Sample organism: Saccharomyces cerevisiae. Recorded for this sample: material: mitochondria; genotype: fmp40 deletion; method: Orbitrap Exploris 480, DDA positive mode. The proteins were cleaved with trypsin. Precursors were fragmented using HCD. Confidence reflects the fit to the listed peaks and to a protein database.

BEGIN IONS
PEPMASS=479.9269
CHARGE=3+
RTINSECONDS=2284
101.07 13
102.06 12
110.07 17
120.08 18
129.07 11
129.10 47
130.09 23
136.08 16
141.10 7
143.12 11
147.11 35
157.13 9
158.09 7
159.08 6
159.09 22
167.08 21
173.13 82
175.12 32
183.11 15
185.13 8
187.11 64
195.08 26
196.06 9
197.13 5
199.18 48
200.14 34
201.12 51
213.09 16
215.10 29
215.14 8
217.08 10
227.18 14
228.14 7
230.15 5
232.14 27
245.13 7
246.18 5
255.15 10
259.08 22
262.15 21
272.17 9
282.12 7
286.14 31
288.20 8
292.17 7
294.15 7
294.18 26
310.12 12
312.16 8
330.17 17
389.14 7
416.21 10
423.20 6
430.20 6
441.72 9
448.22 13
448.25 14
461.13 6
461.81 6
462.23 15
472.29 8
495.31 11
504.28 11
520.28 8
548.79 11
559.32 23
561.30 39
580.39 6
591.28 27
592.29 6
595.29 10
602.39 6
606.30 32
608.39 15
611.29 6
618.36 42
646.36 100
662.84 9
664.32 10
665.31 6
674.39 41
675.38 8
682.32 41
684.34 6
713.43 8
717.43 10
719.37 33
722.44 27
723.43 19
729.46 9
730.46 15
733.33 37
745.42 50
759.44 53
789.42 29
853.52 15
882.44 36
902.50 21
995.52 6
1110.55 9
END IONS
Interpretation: ILTDIYKEAESR (secure)
Mods: none; Elemental formula: C63H104N16O22; Calculated mass: 1436.7511 Da; Matched intensity: 17%; Backbone bonds with an ion: 10 of 11; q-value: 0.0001; Residues whose order the peaks leave open: A9-E10
Explained peaks:
mz,ion
175.12,y1
262.15,y2
462.23,y4
591.28,y5
719.37,y6
882.44,y7
441.72,y7 2+
995.52,y8
1110.55,y9
606.30,y10 2+
662.84,y11 2+
227.18,b2
158.09,y1-NH3
245.13,y2-NH3
199.18,a2
102.06,E immonium
136.08,Y immonium